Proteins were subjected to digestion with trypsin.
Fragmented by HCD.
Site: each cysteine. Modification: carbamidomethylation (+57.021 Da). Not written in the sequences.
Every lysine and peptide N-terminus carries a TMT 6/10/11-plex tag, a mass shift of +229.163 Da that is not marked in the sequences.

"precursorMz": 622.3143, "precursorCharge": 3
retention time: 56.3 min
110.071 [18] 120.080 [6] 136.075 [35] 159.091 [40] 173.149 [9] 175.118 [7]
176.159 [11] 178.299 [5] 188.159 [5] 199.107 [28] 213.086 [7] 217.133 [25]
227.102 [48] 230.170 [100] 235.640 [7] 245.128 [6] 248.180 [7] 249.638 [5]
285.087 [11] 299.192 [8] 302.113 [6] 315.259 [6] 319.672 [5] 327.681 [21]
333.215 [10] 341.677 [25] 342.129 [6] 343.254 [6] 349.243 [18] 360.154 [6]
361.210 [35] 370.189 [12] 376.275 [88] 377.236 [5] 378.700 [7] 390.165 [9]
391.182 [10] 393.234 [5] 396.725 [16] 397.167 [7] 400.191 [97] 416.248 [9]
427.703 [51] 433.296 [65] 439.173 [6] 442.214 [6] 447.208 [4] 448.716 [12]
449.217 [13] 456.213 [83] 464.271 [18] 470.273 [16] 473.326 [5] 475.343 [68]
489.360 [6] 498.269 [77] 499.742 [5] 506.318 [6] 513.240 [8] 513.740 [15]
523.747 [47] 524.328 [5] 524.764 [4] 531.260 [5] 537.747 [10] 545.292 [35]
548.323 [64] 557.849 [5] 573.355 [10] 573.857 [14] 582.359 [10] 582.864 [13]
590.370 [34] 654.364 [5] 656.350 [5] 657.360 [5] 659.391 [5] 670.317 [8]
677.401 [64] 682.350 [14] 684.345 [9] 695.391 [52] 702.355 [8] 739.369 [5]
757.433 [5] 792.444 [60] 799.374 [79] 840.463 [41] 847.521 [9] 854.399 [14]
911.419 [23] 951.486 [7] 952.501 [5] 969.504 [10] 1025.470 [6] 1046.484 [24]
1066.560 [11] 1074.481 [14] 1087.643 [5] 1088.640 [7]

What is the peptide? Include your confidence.
MHWDPEYSDVK
How sure: confident

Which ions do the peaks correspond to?
110.071 immonium H, 136.075 immonium Y, 159.091 immonium W, 230.170 cleaved tag, 249.638 b2^2+, 333.215 a1, 342.129 internal DPE, 361.210 b1, 376.275 y1, 390.165 internal PEY, 391.182 b4-H2O^2+, 400.191 b4^2+, 439.173 internal HWD, 448.716 b5^2+, 449.217 b5^2+ 13C, 470.273 a2, 475.343 y2, 498.269 b2, 513.240 b6^2+, 590.370 y3, 656.350 a3, 659.391 y4-H2O, 677.401 y4, 684.345 b3, 799.374 b4, 840.463 y5, 969.504 y6, 1025.470 b6, 1066.560 y7

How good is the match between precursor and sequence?
The theoretical value, m/z 622.3150, yields a relative error of -1.1 ppm.

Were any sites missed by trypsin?
It has none.

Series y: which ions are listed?
y1, y2, y3, y4, y5, y6 and y7.

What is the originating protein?
CCR4-NOT transcription complex subunit 6-like (CNOT6L, Q96LI5, Homo sapiens), residues 361 to 371 (shared; other genes: 3).